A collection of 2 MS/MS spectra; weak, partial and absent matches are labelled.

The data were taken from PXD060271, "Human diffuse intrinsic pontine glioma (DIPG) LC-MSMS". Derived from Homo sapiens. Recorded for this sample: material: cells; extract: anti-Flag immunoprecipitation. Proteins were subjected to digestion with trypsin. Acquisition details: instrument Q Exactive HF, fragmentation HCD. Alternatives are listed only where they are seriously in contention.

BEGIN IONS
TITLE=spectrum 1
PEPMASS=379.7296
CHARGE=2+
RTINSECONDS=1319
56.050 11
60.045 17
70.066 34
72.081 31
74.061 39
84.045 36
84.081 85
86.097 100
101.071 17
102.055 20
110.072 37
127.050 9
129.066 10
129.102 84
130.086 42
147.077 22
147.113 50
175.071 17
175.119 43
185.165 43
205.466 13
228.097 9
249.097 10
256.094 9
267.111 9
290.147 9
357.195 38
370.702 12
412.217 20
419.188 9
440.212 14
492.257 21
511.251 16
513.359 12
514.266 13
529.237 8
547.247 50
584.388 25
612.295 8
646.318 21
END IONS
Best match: SSALRPK (prob. 50%)
Marked peaks: y1 = 147.113; y4 = 513.359; y5 = 584.388; b2 = 175.071; y1-H2O = 129.102; y1-NH3 = 130.086; b3-H2O = 228.097; a1 = 60.045; a2 = 147.077; Imm-P = 70.066; Imm-K-NH3 = 84.081; Imm-L/I = 86.097

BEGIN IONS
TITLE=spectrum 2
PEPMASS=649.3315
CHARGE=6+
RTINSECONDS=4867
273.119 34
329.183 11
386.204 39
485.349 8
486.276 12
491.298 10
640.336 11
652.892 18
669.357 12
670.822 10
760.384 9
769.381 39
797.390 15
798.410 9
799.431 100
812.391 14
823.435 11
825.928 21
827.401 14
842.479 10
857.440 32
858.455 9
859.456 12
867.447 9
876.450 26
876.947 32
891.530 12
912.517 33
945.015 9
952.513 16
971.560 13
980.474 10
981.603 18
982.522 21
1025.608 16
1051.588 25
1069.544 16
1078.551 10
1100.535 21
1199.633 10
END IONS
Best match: ANVMSSQLHSLTHFSDISALTGGTVHLDEDQNPIKK (prob. 60%)
Marked peaks: y4 = 485.349; y7 = 842.479; y10 = 1199.633; y15^2+ = 825.928; y16^2+ = 876.450; y13-NH3^2+ = 760.384; y16-H2O^2+ = 867.447; b15-NH3^2+ = 812.391; y16^2+ isotope = 876.947